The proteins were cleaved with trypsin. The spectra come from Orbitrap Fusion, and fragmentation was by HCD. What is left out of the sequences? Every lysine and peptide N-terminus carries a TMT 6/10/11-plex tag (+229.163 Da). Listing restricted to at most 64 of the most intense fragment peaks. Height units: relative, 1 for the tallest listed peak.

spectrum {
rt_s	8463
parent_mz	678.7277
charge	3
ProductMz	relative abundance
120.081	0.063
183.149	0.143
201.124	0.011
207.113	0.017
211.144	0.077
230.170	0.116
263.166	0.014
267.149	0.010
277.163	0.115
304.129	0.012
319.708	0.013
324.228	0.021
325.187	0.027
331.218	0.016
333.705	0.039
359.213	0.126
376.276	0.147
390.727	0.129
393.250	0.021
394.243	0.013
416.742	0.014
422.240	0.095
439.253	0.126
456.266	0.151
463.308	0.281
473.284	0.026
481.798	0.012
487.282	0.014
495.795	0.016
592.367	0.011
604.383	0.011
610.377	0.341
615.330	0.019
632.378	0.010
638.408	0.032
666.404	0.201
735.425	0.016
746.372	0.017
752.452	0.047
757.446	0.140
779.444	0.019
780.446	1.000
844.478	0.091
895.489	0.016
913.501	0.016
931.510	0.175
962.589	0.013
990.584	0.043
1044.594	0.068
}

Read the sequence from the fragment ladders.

Converting the precursor at m/z 678.7277 (3+) to neutral mass gives 2033.161 Da.

The y series goes from the C-terminus, and its starting value is water plus a proton (19.018):
y1 376.276: +357.258 = K(+229.16)
y2 463.308: +87.032 = S
y3 610.377: +147.069 = F
y4 757.446: +147.069 = F
y5 844.478: +87.032 = S
y6 931.510: +87.032 = S
y7 1044.594: +113.084 = L/I
Intact peptide (MH+) less the final y ion: 989.57 = a stretch of undetermined residues

b ladder as read from the N-terminus, with a proton (1.007) as the base:
b1 359.213: +358.206 = E with the terminal +229.16
b2 456.266: +97.053 = P
b4 666.404: +210.138 = possibly L/I + P (order not shown)
b5 780.446: +114.042 = N
b7 990.584: +210.138 = possibly L/I + P (order not shown)

Sequence with mass gaps: EP(210.138 Da)N(210.138 Da)LSSFFSK. Any L could be I.

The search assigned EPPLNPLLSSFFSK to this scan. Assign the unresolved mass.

The gap of 210.138 is PL, calculated 210.137.
The gap of 210.138 is PL, calculated 210.137.
Its calculated mass is 2033.160 Da, and the precursor gives 2033.161.

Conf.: 0.99
Labelled peaks: 120.08 is F immonium; 183.15 is internal-PL-CO; 201.12 is internal-LS; 211.14 is internal-PL; 230.17 is tag ion; 324.23 is internal-PLL; 325.19 is internal-PLN; 331.22 is a1; 359.21 is b1; 376.28 is y1; 422.24 is internal-PPLN; 456.27 is b2; 463.31 is y2; 592.37 is y3-H2O; 610.38 is y3; 632.38 is internal-PPLNPL; 638.41 is a4; 666.40 is b4; 752.45 is a5; 757.45 is y4; 780.45 is b5; 844.48 is y5; 913.50 is y6-H2O; 931.51 is y6; 962.59 is a7; 990.58 is b7; 1044.59 is y7